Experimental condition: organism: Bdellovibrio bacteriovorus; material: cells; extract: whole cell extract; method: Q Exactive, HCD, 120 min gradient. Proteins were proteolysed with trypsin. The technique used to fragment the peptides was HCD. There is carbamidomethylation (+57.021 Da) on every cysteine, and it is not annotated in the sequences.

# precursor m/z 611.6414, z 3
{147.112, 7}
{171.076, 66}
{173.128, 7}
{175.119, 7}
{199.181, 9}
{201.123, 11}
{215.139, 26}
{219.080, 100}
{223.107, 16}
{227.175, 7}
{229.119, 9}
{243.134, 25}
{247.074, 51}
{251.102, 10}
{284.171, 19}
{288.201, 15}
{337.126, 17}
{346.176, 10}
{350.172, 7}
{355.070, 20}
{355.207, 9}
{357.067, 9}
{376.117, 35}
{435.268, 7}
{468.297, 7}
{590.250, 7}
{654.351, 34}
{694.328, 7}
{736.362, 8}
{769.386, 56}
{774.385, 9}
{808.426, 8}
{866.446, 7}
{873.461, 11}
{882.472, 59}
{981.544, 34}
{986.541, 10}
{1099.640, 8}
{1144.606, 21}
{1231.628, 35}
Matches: {"DMEIISYVIDGELAHK": "99%"}
Calculated mass: 1831.9026 Da
Precursor mass error: -0.1 ppm
Intensity explained: 73%
Bonds covered: 12 of 15
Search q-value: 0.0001
Source protein: Quercetin 2,3-dioxygenase (B9G79_01930, A0A1Z3N4K9)
Protein positions: 61-76
Observed mass: 1831.902 Da
Labelled peaks: y1 147.112, int(IS-28) 173.128, int(II-28) 199.181, int(IS) 201.123, int(EI-28) 215.139, a2 219.080, int(SY-28) 223.107, int(II) 227.175, int(ID) 229.119, int(EI) 243.134, b2 247.074, int(SY) 251.102, y2 284.171, int(SYV) 350.172, y3 355.207, b3 376.117, y4 468.297, y6 654.351, y7 769.386, y8 882.472, y9 981.544, y10 1144.606, y11 1231.628